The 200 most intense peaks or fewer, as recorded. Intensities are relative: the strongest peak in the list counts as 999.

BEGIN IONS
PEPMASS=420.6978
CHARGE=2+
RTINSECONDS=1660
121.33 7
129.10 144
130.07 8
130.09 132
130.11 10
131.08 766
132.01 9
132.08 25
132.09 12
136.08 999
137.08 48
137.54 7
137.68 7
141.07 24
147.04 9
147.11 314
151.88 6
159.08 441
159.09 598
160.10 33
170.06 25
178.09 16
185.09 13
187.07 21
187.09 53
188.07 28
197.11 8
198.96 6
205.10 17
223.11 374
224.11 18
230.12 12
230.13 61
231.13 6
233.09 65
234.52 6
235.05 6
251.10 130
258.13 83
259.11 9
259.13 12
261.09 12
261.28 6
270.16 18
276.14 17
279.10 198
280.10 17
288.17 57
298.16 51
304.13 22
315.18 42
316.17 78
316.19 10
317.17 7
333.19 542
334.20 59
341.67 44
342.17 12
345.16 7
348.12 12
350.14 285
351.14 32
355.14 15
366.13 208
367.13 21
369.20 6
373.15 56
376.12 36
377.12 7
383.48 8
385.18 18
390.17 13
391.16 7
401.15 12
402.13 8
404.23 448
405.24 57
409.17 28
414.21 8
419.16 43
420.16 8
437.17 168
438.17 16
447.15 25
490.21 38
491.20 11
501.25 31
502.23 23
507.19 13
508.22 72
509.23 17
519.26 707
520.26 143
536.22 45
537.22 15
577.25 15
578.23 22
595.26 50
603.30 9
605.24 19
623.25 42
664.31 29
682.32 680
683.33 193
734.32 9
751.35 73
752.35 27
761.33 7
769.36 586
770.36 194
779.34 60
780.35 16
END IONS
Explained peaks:
mz,ion
147.11,y1 +K
333.19,y2 +W
404.23,y3 +A
519.26,y4 +D
682.32,y5 +Y
341.67,y5 2+
769.36,y6 +S
385.18,y6 2+
159.08,b2 +AS
437.17,b4 +YD
129.10,y1-H2O
130.09,y1-NH3
315.18,y2-H2O
316.17,y2-NH3
501.25,y4-H2O
502.23,y4-NH3
664.31,y5-H2O
751.35,y6-H2O
141.07,b2-H2O
304.13,b3-H2O
131.08,a2
409.17,a4
187.07,int DA
223.11,int SY-CO
230.13,int AW-CO
233.09,int SY-H2O
251.10,int SY
258.13,int AW
279.10,int YD
348.12,int SYD-H2O
350.14,int YDA
366.13,int SYD
373.15,int DAW
536.22,int YDAW
136.08,imm(Y)
159.09,imm(W)
130.11,y1-H2O 13C
132.09,a2 13C
137.08,imm(Y) 13C
160.10,imm(W) 13C
224.11,int SY-CO 13C
231.13,int AW-CO 13C
259.13,int AW 13C
280.10,int YD 13C
316.19,y2-H2O 13C
317.17,y2-NH3 13C
334.20,y2 13C
342.17,y5 2+ 13C
351.14,int YDA 13C
367.13,int SYD 13C
405.24,y3 13C
438.17,b4 13C
520.26,y4 13C
537.22,int YDAW 13C
683.33,y5 13C
752.35,y6-H2O 13C
770.36,y6 13C
Top hit: ASYDAWK
ID confidence: 99%
Elemental formula: C39H53N9O12; Calculated monoisotopic mass: 839.3814 Da; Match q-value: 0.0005; Residues whose order the peaks leave open: none

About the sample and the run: Protein cleavage by trypsin. The instrument in this experiment was Orbitrap Exploris 480; ions were fragmented by HCD.